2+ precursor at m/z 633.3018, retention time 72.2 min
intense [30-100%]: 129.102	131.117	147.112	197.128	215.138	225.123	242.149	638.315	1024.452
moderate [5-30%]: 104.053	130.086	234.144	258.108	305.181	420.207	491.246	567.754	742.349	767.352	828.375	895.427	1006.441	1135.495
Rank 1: LQEQEFADASK
Certainty: very strong
Lower-ranked matches: none close
Theoretical neutral mass: 1264.5935 Da
Mass error: -3.6 ppm
Backbone bonds with an ion: 8 of 10
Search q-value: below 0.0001
Protein: Isocitrate lyase (aceA, Q88FI0)
Taxon: Pseudomonas putida
Fragment matches:
y9 1024.452
b2 242.149
b2-NH3 225.123
y1-H2O 129.102
y1 147.112
y6 638.315
y5 491.246
y10-H2O^2+ 567.754
y7 767.352
y3 305.181
y4 420.207
y10-NH3 1135.495
y2 234.144
internal-QE 258.108
y1-NH3 130.086
y9-H2O 1006.441

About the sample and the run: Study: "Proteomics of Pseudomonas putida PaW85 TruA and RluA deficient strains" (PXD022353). The sample analysed here came from Pseudomonas putida KT2440. Experimental condition: strain: PaW85 (KT2440 isogenic); material: whole cells; genotype: truA deletion; medium: M9 glucose + casamino acids; time: mid-log phase. The peptides come from proteins digested with trypsin. Instrument for these spectra: LTQ Orbitrap XL.